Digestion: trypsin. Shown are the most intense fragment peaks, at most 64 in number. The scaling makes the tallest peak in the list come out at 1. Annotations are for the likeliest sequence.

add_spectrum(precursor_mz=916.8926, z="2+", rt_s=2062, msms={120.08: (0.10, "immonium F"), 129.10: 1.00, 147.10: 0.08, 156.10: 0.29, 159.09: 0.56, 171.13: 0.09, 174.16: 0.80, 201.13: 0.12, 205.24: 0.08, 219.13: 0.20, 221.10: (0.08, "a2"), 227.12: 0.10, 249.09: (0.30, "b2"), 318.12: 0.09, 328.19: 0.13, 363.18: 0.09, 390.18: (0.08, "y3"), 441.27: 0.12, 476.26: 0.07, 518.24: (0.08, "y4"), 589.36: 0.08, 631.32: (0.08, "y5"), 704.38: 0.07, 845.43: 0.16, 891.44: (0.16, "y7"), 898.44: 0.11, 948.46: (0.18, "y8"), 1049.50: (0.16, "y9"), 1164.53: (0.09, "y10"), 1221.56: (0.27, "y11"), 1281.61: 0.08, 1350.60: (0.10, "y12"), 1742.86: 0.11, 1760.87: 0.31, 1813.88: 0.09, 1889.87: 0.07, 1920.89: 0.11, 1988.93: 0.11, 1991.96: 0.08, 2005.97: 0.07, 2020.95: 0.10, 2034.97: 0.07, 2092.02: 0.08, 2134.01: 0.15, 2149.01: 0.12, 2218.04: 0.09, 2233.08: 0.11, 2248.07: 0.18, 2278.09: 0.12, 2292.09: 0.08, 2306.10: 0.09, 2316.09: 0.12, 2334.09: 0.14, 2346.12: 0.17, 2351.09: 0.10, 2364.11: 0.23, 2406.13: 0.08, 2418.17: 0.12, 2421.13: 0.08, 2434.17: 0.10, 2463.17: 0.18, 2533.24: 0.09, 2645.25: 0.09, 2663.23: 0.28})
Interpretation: M[Oxidation]TSFEGDTGPYLQYAH
Probability: 99%
Mods: oxidation on M1; Error: -0.9 ppm; Backbone bonds with an ion: 10 of 15; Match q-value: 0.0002; Residues the ladder does not order: M1-T2, S3-F4, P10-Y11, Y14-H16